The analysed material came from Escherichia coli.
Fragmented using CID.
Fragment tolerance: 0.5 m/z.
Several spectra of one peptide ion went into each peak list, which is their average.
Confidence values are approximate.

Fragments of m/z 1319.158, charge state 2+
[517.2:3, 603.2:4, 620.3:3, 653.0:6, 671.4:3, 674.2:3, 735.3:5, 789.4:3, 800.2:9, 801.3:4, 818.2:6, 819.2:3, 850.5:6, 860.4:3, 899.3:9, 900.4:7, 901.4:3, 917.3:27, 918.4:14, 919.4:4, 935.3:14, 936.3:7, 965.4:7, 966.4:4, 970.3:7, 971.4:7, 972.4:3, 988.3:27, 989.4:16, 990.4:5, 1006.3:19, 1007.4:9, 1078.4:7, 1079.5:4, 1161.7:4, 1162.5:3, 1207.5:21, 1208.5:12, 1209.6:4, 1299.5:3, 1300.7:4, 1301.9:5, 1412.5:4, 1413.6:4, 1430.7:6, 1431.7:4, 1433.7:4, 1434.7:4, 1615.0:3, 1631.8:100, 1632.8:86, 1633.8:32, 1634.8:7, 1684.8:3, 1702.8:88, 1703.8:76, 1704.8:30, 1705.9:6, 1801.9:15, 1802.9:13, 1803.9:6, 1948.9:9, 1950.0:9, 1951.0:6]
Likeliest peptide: EWQSGTFVAPTLIELDDFAELQK
Match confidence: 99%
PTMs: none; Calculated mass: 2636.3010 Da; Intensity explained: 72%; Bond coverage: 12 of 22; From protein: Bifunctional protein PutA (putA, P09546); Species: Escherichia coli
Fragment assignments: 517.2 [y4], 735.3 [y6], 818.2 [b7-H2O], 850.5 [y7], 917.3 [b8-H2O], 935.3 [b8], 936.3 [b8+i], 965.4 [y8], 966.4 [y8+i], 988.3 [b9-H2O], 1006.3 [b9], 1007.4 [b9+i], 1078.4 [y9], 1079.5 [y9+i], 1161.7 [y21^2], 1207.5 [y10], 1208.5 [y10+i], 1299.5 [b12-H2O], 1430.7 [b13], 1431.7 [b13+i], 1433.7 [y12], 1434.7 [y12+i], 1631.8 [y14], 1632.8 [y14+i], 1684.8 [y15-H2O], 1702.8 [y15], 1703.8 [y15+i], 1801.9 [y16], 1802.9 [y16+i], 1948.9 [y17], 1950.0 [y17+i]